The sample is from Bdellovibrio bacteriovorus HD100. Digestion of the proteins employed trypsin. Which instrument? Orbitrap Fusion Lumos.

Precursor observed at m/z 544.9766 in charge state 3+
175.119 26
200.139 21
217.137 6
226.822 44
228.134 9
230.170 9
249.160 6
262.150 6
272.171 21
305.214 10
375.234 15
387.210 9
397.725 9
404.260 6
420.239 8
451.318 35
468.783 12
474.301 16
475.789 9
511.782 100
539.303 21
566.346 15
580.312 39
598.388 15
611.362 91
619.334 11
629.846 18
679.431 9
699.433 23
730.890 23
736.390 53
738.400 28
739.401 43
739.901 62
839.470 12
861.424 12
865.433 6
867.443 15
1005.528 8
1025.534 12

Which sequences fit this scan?
[+304.2071]-FRGELDHVLSR
Probability: 99%
Competing matches: none

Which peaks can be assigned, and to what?
511.782	b6++
611.362	y5
580.312	b7++
175.119	y1
539.303	precursor-NH3+++
629.846	b8++
474.301	y4
375.234	y3
839.470	y7
1025.534	y9
305.214	whole tag
397.725	b4++
420.239	y7++
1005.528	b6-NH3
262.150	y2